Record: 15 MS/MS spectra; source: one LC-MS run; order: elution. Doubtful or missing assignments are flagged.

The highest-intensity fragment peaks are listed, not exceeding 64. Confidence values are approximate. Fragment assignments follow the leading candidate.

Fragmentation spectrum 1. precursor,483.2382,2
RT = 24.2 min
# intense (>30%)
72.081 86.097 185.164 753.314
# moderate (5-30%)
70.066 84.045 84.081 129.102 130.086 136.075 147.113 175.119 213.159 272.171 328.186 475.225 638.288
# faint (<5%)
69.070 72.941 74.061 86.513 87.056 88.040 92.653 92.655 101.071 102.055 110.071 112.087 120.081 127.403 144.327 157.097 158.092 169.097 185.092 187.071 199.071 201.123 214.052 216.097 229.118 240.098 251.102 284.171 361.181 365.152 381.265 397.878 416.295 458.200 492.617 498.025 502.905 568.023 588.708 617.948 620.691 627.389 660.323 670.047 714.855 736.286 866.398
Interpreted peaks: y1 175.119, y3 361.181, y4 475.225, y5 638.288, y6 753.314, y7 866.398, b2 213.159, b3 328.186, y1-NH3 158.092, y4-NH3 458.200, y6-NH3 736.286, a2 185.164, internal GE 187.071, internal ID-CO 201.123, internal ID 229.118, imm V 72.081, imm E-H2O 84.045, imm L/I 86.097, imm N 87.056, imm D 88.040, imm E 102.055, imm R-NH3 112.087, imm Y 136.075
Putative IDs:
  VIDYNGER | 99%
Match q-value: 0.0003; Order taken from the database: G6-E7

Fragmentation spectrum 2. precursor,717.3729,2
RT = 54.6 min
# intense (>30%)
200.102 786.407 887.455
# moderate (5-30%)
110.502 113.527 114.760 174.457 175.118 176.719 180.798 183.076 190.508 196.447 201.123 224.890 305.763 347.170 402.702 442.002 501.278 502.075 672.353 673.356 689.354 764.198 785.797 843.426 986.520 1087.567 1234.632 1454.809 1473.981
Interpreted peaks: y1 175.118, y6 689.354, y7 786.407, y8 887.455, y9 986.520, y10 1087.567, y11 1234.632, b2 200.102, b3 347.170, b2-NH3 183.076, internal TV 201.123
Putative IDs:
  AQFTVTPGSEQIR | 99%
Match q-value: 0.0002; Order taken from the database: A1-Q2, G8-I12

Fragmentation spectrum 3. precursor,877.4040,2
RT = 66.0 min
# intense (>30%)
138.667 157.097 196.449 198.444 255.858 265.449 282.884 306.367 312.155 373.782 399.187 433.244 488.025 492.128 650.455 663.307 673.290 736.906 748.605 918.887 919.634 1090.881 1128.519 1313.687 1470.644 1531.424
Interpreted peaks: y5 663.307, y13 1470.644, b4 399.187, a2 157.097, internal PVD 312.155
Putative IDs:
  SPVDYNTSAGVWSQDK | 60%

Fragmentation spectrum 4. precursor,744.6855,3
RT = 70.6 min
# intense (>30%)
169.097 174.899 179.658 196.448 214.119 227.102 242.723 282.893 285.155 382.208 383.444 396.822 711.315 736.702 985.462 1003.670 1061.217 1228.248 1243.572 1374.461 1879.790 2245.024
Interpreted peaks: y8 985.462, y10 1243.572, b3 214.119, b4 285.155
Putative IDs:
  AAAAAAAAPPEPEEPFDNTTYK | 60%

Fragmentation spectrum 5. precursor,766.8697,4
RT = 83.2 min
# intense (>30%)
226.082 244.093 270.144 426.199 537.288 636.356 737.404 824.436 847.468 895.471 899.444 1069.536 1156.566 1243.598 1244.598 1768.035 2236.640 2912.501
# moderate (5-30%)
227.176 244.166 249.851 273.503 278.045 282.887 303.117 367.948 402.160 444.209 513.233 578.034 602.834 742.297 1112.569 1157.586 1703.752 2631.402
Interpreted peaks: y5 537.288, y6 636.356, y7 737.404, y8 824.436, y9 895.471, y11 1069.536, y12 1156.566, y13 1243.598, b2 227.176, b10 899.444, internal GEG-H2O 226.082, internal GEG 244.093, y13 13C 1244.598
Putative IDs:
  LLDGEGGGSISSSSLSSSSLSSSSASTVTSTTK | 90%
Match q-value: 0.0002; Order taken from the database: D3-I10, S11-L20, T29-K33

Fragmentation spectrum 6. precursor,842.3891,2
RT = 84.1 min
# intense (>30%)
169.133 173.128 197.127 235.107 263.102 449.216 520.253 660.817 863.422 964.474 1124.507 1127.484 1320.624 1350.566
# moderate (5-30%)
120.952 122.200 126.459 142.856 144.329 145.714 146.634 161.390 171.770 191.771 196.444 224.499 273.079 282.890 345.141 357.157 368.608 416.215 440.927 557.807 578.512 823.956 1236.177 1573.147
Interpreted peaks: y4 449.216, y5 520.253, y8 863.422, y9 964.474, y10 1124.507, y12 1320.624, y12^2+ 660.817, b2 263.102, a2 235.107, internal PV-CO 169.133, internal PV 197.127, internal PVC(+57.02) 357.157
Putative IDs:
  DFTPVC(+57.02)TTELAC(+57.02)AAK | 99%
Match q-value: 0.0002; Order taken from the database: D1-F2, P4-V5, T8-L10, C12-K15

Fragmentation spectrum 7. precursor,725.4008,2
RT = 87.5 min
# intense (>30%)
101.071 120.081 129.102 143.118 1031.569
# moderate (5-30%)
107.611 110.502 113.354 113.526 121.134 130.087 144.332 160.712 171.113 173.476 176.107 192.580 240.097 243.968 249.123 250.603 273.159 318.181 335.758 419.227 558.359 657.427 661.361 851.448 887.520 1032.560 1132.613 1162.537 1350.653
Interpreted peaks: y5 558.359, y6 657.427, y8 887.520, y10 1031.569, y11 1132.613, b2 171.113, b3 318.181, b4 419.227, y1-H2O 129.102, y1-NH3 130.087, a2 143.118, internal FT 249.123, imm Q 101.071, imm F 120.081
Putative IDs:
  VAFTGSTEVGQLIK | 90%
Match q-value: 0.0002; Order taken from the database: V1-A2, G5-S6, T7-E8, G10-K14

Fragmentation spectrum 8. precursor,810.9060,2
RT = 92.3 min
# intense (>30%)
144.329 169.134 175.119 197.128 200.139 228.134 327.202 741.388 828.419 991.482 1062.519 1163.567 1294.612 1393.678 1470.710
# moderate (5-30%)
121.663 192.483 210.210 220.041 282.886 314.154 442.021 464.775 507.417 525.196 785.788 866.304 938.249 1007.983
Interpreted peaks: y1 175.119, y7 741.388, y8 828.419, y9 991.482, y10 1062.519, y11 1163.567, y12 1294.612, y13 1393.678, b2 228.134, b3 327.202, a2 200.139
Putative IDs:
  NLVMTAYSPLGSPDR | 99%
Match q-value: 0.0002; Order taken from the database: N1-L2, P9-D14

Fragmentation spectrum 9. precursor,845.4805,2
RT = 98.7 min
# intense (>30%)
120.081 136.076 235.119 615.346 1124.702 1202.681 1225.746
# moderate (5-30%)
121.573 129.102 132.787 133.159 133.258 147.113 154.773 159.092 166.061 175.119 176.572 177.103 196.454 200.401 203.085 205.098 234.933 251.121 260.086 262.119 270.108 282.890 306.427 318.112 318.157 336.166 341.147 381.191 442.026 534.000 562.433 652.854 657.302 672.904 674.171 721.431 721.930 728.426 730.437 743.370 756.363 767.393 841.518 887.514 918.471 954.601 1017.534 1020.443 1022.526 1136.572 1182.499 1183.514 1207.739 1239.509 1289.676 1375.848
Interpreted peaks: y1 175.119, y5 615.346, y6 728.426, y7 841.518, y8 954.601, y10 1124.702, y11 1225.746, y13^2+ 730.437, y11-H2O 1207.739, y12-H2O^2+ 672.904, y13-H2O^2+ 721.431, y13-NH3^2+ 721.930, internal PHT-H2O 318.157, internal PHT 336.166
Putative IDs:
  TEPHTGLLLLPITER | 99%
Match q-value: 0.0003; Order taken from the database: T1-E2, P3-H4, G6-L7, P11-E14
Likely interfering peptide: HIDGAYVYQNETEVGEGVNAMIK, charge 3, m/z 846.40; its peaks: y1 147.113, b6 657.302, b7 756.363, y9 918.471, y10 1017.534

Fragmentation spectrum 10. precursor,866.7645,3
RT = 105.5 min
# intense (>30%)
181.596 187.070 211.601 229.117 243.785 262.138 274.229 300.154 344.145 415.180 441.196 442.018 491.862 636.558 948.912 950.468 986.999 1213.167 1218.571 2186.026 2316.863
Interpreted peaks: y12 1218.571, y18^2+ 950.468, b2 187.070, b3 300.154, b4 415.180, internal DID 344.145, internal PDLD 441.196
Putative IDs:
  ADIDVNAPDLDIKGPEIDIESSSGK | 60%

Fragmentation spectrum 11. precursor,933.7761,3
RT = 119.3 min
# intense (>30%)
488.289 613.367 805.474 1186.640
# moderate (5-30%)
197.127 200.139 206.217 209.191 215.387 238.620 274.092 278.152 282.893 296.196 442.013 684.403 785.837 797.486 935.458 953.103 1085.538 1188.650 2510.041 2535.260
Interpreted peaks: y5 613.367, y6 684.403, y7 797.486, y10 1186.640
Putative IDs:
  EGISQTDTTNTFC(+57.02)GTPEYLAPEVLR | 60%

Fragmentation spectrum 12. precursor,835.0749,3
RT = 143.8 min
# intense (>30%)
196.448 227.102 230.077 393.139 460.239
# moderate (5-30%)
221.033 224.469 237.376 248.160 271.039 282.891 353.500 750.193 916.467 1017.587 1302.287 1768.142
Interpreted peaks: y2 248.160, y4 460.239, y8 916.467, b2 230.077, b3 393.139, internal PE 227.102
Putative IDs:
  DNYVPEISALDQELIEVDPDTK | 60%

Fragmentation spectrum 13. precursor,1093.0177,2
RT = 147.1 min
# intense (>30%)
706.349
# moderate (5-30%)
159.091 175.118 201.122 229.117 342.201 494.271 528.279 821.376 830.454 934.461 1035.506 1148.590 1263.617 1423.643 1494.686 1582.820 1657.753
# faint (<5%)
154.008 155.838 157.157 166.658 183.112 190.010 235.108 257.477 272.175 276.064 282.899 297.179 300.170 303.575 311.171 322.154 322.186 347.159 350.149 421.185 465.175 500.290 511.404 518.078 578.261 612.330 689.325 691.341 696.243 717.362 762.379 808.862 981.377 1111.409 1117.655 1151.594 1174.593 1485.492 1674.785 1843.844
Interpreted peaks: y1 175.118, y2 322.186, y4 494.271, y6 706.349, y7 821.376, y8 934.461, y9 1035.506, y10 1148.590, y11 1263.617, y12 1423.643, y13 1494.686, y14 1657.753, b2 229.117, b3 342.201, b4 528.279, b5 691.341, b6 762.379, y6-NH3 689.325, a2 201.122, internal YA 235.108, internal LW-CO 272.175, internal C(+57.02)D 276.064, internal LW 300.170, internal WY-CO 322.154, internal WY 350.149, internal WYA 421.185, imm W 159.091
Putative IDs:
  DLLWYAC(+57.02)DLTLDPDTAFR | 99%
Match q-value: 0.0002; Order taken from the database: D1-L2, P13-D14, T15-A16

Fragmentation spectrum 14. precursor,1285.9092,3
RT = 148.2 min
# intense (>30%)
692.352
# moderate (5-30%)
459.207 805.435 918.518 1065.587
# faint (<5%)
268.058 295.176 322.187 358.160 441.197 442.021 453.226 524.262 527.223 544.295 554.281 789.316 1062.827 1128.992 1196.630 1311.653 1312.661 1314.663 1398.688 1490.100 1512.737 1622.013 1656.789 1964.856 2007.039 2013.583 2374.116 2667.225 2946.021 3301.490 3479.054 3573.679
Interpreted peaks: y2 322.187, y3 453.226, y4 524.262, y6 692.352, y7 805.435, y8 918.518, y9 1065.587, y10 1196.630, y11 1311.653, y12 1398.688, y13 1512.737, y15 1656.789, b4 459.207, b4-H2O 441.197, b5-H2O 554.281, internal IED 358.160, internal PEWN 527.223, internal PEWNFD 789.316
Putative IDs:
  TIEDLPEWNFDGSSTYQSEGSNSDMFLIPAAMFR | 90%
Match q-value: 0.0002; Order taken from the database: T1-D4, L5-E19, G20-S21, P29-A30, F33-R34

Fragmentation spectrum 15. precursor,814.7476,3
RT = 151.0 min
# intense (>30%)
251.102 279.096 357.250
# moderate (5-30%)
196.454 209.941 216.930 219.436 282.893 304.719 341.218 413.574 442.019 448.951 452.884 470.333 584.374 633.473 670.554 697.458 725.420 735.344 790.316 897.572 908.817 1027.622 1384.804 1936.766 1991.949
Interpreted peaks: y3 357.250, y4 470.333, y5 584.374, y6 697.458, y8 897.572, y13 1384.804, b2 279.096, b7-H2O 790.316, a2 251.102, internal LLN 341.218
Putative IDs:
  DYETDLASYTSGLESLLNIPIK | 90%
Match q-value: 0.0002; Order taken from the database: D1-Y2, E3-Y9, T10-E14, S15-L16, P20-K22

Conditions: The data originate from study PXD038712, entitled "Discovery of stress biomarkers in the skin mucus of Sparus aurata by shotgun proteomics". Sampled organism(s): Sparus aurata. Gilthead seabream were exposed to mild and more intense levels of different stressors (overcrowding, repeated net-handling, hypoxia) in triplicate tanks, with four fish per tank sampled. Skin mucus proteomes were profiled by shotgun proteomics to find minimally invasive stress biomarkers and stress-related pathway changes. Sample details: material: skin mucus; treatment: hypoxia. Protease for the digest: trypsin. Instrument | Q Exactive.